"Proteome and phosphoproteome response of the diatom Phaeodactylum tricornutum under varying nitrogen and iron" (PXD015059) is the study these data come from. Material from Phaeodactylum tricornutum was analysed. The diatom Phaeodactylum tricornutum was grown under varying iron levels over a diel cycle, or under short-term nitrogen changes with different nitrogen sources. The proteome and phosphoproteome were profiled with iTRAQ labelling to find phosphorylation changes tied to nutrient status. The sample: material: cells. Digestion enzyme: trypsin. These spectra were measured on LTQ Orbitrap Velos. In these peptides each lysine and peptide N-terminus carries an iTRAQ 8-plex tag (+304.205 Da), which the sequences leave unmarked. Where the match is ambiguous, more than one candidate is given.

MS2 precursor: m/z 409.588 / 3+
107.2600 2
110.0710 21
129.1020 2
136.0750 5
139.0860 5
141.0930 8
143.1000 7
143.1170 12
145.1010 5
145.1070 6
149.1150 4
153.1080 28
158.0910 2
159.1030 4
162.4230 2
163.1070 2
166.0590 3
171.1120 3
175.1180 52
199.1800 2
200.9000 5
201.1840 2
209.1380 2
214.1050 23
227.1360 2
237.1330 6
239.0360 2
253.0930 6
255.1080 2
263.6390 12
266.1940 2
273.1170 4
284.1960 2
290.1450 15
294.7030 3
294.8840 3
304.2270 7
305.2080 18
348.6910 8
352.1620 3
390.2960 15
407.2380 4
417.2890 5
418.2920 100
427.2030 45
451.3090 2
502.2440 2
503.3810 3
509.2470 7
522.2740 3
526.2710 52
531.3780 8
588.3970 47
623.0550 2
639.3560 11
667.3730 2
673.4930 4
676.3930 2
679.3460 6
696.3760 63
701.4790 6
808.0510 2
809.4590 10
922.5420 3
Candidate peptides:
1) LIGIVHDR [almost certain, 99%]
Elemental formula: C48[13C]7H95N16[15N]O14 | Bonds covered: 7 of 7 | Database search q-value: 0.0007 | Protein match: Uncharacterized protein (PTTT1_LOCUS43158, A0A8J9X5V5) | Position in protein: 176-183 | Order not shown by the fragments: none
Fragment ions: 175.1180 y1; 290.1450 y2; 427.2030 y3; 214.1050 y3^2; 526.2710 y4; 263.6390 y4^2; 639.3560 y5; 696.3760 y6; 348.6910 y6^2; 809.4590 y7; 418.2920 b1; 531.3780 b2; 588.3970 b3; 701.4790 b4; 158.0910 y1-17; 273.1170 y2-17; 509.2470 y4-17; 679.3460 y6-17; 390.2960 a1; 503.3810 a2; 673.4930 a4; 143.1170 internal IG-28; 171.1120 internal IG; 209.1380 internal VH-28; 237.1330 internal VH; 253.0930 internal HD; 284.1960 internal IGI; 352.1620 internal VHD; 407.2380 internal GIVH; 110.0710 Imm-H